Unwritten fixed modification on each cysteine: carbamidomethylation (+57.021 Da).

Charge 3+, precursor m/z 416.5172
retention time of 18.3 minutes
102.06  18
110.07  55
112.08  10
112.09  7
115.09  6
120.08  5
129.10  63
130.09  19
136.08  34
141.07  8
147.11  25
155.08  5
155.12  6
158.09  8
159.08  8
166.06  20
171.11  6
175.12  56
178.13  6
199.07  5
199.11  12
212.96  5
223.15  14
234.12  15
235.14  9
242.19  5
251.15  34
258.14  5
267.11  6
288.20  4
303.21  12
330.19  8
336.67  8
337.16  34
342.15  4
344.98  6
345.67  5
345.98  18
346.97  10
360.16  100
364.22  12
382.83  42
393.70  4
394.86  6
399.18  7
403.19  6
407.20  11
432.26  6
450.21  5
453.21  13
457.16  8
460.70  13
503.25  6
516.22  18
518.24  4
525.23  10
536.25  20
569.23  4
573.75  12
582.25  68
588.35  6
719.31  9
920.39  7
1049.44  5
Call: TPEDDEEEKR - 99%
Mods: none | Theoretical neutral mass: 1246.5313 Da | Mass error: -1.3 ppm | Share of listed intensity explained: 26% | Cleavages seen: 8 of 9 | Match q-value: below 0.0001 | Source protein: Mitochondrial inner membrane m-AAA protease component paraplegin (Spg7, Q3ULF4) | Observed mass: 1246.530 Da
Ions assigned:
102.06  18 "E immonium"
110.07  55 "none"
112.08  10 "none"
112.09  7 "R-NH3 immonium"
115.09  6 "none"
120.08  5 "none"
129.10  63 "none"
130.09  19 "none"
136.08  34 "none"
141.07  8 "none"
147.11  25 "none"
155.08  5 "none"
155.12  6 "none"
158.09  8 "y1-NH3+"
159.08  8 "none"
166.06  20 "none"
171.11  6 "a2+"
175.12  56 "y1+"
178.13  6 "none"
199.07  5 "none"
199.11  12 "b2+"
212.96  5 "none"
223.15  14 "none"
234.12  15 "none"
235.14  9 "none"
242.19  5 "none"
251.15  34 "none"
258.14  5 "none"
267.11  6 "none"
288.20  4 "none"
303.21  12 "y2+"
330.19  8 "none"
336.67  8 "y5-H2O++"
337.16  34 "none"
342.15  4 "none"
344.98  6 "none"
345.67  5 "y5++"
345.98  18 "none"
346.97  10 "none"
360.16  100 "none"
364.22  12 "none"
382.83  42 "y9+++"
393.70  4 "none"
394.86  6 "none"
399.18  7 "none"
403.19  6 "y6++"
407.20  11 "none"
432.26  6 "y3+"
450.21  5 "none"
453.21  13 "none"
457.16  8 "int(PEDD)"
460.70  13 "y7++"
503.25  6 "none"
516.22  18 "y8-H2O++"
518.24  4 "none"
525.23  10 "y8++"
536.25  20 "none"
569.23  4 "none"
573.75  12 "y9++"
582.25  68 "none"
588.35  6 "none"
719.31  9 "none"
920.39  7 "y7+"
1049.44  5 "y8+"

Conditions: The sample under study is from Mus musculus. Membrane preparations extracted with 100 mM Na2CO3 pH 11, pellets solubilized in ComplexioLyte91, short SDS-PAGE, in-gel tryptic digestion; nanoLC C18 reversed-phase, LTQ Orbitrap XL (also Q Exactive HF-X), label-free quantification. Conditions of this sample: genotype: wild type; material: heart; extract: integral membrane fraction (carbonate-extracted); time: adult. Digest: trypsin.